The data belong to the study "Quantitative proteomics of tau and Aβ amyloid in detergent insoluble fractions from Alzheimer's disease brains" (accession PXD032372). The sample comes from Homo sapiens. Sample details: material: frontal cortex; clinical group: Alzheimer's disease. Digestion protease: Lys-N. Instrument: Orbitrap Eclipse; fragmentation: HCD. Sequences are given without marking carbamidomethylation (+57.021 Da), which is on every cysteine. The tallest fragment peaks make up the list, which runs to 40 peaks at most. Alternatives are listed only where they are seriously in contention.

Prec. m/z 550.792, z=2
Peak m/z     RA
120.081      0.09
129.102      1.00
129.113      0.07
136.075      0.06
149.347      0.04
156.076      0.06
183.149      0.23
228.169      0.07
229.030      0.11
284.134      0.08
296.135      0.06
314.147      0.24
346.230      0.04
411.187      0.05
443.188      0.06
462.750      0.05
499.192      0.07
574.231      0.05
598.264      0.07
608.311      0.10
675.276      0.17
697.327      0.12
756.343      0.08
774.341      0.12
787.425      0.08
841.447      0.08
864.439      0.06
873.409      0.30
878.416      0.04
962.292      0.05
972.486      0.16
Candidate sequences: {"KVVVTMEHSA": "high, 99%"}
Elemental formula: C47H81N13O15S
Monoisotopic mass: 1099.5696 Da
Bond coverage: 8 of 9
Protein: Succinyl-CoA:3-ketoacid coenzyme A transferase 1, mitochondrial (OXCT1, P55809)
Position in protein: 436-445
Observed mass: 1099.569 Da
Ions assigned: b2 (228.17), y3-H2O (296.14), y3 (314.15), y4 (443.19), b8(2+) (462.75), internal-TMEH (499.19), y5 (574.23), y6 (675.28), y7-H2O (756.34), y7 (774.34), b7 (787.43), y8 (873.41), y9 (972.49)